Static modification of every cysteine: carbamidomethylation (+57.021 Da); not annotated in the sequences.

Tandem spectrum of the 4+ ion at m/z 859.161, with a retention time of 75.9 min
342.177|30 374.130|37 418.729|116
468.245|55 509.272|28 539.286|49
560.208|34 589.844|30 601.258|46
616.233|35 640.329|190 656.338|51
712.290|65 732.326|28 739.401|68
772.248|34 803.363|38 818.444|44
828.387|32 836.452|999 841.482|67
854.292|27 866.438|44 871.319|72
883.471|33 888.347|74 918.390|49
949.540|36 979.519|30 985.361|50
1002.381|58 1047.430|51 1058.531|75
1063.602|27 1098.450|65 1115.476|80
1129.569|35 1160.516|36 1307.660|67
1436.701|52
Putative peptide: SDGNWDNVNIGGSLNNLVQGSNDNIPVTAGTYK (confidence 90%)
Mods: none; Monoisotopic mass: 3432.6182 Da; Share of listed intensity explained: 69%; Residues whose order the peaks leave open: S1-N4, D6-V8, N9-I10, G11-Q19, G20-N24, G30-K33
Annotated peaks: {"int LNN": 342.177, "b4": 374.130, "y8^2+": 418.729, "y4": 468.245, "y5": 539.286, "b5": 560.208, "y6": 640.329, "y7": 739.401, "b7-NH3": 772.248, "y8-H2O": 818.444, "y8": 836.452, "b8-NH3": 871.319, "b8": 888.347, "y9": 949.540, "b9-NH3": 985.361, "b10-NH3": 1098.450, "b10": 1115.476, "y14": 1436.701}

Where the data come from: Species sampled: Segatella baroniae B14. Recorded for this sample: strain: B14; material: cells; medium: M2-B. Protease: trypsin. The measurements used Q Exactive HF as the mass spectrometer and HCD for fragmentation.